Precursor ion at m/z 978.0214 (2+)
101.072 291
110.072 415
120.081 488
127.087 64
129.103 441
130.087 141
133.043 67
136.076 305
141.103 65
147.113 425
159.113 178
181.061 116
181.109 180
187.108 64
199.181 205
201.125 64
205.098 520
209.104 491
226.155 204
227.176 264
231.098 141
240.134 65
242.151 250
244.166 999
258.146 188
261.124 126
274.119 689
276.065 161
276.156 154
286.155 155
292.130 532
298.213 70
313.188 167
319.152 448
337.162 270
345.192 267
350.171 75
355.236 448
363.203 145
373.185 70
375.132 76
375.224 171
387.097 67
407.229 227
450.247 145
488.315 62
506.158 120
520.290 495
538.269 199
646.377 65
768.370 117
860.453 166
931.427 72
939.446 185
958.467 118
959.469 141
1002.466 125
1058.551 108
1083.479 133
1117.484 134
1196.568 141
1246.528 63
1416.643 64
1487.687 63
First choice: HAQIFNNEEILGTIVEK
Assignment confidence: 0.90
Modified residues: none; Elemental formula: C87H139N23O28; Calculated mass: 1954.0160 Da; Precursor mass error: +6.3 ppm; From protein: Chromosome segregation protein Cse1 (NCU04104, Q1K6V2); Protein positions: 324-340; Taxon: Neurospora crassa; Residues whose order the peaks leave open: H1-A2, F5-E9, G12-I14
Marked peaks: immonium Q at 101.07, immonium H at 110.07, immonium F at 120.08, y1-H2O at 129.10, y1-NH3 at 130.09, y1 at 147.11, a2 at 181.11, b2 at 209.10, y2-H2O at 258.15, y2 at 276.16, AQI internal at 313.19, b3-H2O at 319.15, b3 at 337.16, y3 at 375.22, b4 at 450.25, y6 at 646.38, b9 at 1083.48, b10 at 1196.57

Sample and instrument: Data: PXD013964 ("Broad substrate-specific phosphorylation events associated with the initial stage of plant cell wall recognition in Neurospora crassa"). The sample under study is from Neurospora crassa. Recorded for this sample: strain: FGSC 2489; genotype: wild type; medium: Vogel's salts, pre-grown on 2% sucrose; treatment: D-xylose; dose: 2 mM; time: 2 minute. Enzyme: trypsin. Instrument | Q Exactive.